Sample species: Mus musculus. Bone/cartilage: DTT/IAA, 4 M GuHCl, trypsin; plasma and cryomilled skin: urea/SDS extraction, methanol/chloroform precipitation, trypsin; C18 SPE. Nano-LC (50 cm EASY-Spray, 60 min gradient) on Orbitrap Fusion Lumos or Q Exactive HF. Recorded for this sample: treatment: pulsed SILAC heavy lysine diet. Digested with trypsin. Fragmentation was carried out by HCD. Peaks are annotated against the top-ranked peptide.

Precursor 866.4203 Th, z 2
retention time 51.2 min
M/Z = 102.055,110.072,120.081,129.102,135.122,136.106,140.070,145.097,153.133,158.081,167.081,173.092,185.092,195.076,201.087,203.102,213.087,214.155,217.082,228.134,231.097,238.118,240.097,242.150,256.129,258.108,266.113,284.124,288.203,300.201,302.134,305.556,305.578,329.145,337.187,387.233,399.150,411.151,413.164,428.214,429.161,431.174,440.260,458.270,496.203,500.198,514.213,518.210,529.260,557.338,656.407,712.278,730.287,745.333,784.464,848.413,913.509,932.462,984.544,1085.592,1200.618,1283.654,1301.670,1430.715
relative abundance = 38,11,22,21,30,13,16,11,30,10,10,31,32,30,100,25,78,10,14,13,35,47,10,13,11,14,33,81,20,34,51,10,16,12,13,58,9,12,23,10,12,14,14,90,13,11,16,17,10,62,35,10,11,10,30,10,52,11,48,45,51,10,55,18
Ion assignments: y1 +K[Label:13C(6)] 153.133 | y2 +F 300.201 | y3 +S 387.233 | y4 +A 458.270 | y5 +V 557.338 | y6 +V 656.407 | y7 +Q 784.464 | y8 +E 913.509 | y9 +A 984.544 | y10 +T 1085.592 | y11 +D 1200.618 | y12 +T 1301.670 | y13 +E 1430.715 | b2 +ET 231.097 | b3 +A 302.134 | b4 +E 431.174 | y1-H2O 135.122 | y1-NH3 136.106 | y4-H2O 440.260 | y12-H2O 1283.654 | b2-H2O 213.087 | b3-H2O 284.124 | b4-H2O 413.164 | b5-H2O 514.213 | b7-H2O 730.287 | a1 102.055 | a2 203.102 | int(TA-CO) 145.097 | int(TA) 173.092 | int(AE) 201.087 | int(TD) 217.082 | int(QV) 228.134 | int(EQ-H2O) 240.097 | int(EQ) 258.108 | int(AEQ) 329.145 | int(AEQV) 428.214 | imm(F) 120.081
Top hit: ETAETDTAEQVVASFK[Label:13C(6)], probability 99%
Molecular formula: C67[13C]6H116N18O30 | Calculated monoisotopic mass: 1730.8306 Da | Precursor mass error: -2.6 ppm | From protein: Alpha-actinin-3 (Actn3, O88990) | Position in protein: 827-842 | Taxon: Mus musculus | Neutral mass: 1730.826 Da | Order taken from the database: E1-T2